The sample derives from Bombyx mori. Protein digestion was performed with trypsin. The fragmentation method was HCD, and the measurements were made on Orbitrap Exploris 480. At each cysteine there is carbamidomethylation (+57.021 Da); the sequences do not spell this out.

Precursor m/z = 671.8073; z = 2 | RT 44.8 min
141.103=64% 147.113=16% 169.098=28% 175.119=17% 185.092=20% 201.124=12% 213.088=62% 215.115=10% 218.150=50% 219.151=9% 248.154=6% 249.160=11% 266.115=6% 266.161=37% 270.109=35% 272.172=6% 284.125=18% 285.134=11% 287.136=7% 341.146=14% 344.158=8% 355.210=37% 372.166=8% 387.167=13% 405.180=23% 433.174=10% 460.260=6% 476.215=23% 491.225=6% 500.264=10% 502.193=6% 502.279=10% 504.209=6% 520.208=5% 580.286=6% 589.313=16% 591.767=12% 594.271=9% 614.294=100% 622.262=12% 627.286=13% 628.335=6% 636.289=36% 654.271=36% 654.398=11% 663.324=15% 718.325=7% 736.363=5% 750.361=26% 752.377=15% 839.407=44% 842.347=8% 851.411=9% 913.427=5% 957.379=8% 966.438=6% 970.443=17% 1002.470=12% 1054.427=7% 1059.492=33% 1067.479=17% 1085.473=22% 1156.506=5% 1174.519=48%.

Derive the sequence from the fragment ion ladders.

Charge 2+ and m/z 671.8073 put the neutral mass of the precursor at 1341.600 Da.

y ladder as read from the C-terminus, with water plus a proton (19.018) as the base:
y2 218.150: +199.132 = a gap, perhaps A + K
y3 355.210: +137.060 = H
y4 502.279: +147.069 = F
y5 589.313: +87.034 = S
y6 752.377: +163.064 = Y
y7 839.407: +87.030 = S
y8 1002.470: +163.063 = Y
y9 1059.492: +57.022 = G
y10 1174.519: +115.027 = D
Step from the final y ion to the whole peptide (MH+): 168.09 = a gap, perhaps A + P

Starting from a proton (1.007), the b series reads from the N-terminus:
b2 169.098: +168.091 = a gap, perhaps A + P
b3 284.125: +115.027 = D
b4 341.146: +57.021 = G
b5 504.209: +163.063 = Y

What the steps support is [168.091 Da]DGYSYSFH[199.132 Da]; they leave the rest open.

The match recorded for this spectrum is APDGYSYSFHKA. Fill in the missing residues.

AP weighs 168.090, for the gap of 168.091.
KA weighs 199.132, for the gap of 199.132.
Whole peptide: calculated 1341.599 Da, measured 1341.600.

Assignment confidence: 99%
What each peak is: 141.103: a2; 218.150: y2; 1174.519: y10; 839.407: y7; 355.210: y3; 636.289: y11 2+; 270.109: int. PDG; 1059.492: y9; 169.098: b2; 476.215: a5; 284.125: b3; 589.313: y5; 752.377: y6; 341.146: b4; 627.286: b11 2+; 1002.470: y8; 201.124: y2-NH3; 500.264: int. SFHK; 502.279: y4; 433.174: int. PDGY; 372.166: int. SFH; 266.115: b3-H2O; 504.209: b5; 1156.506: y10-H2O; 520.208: int. PDGYS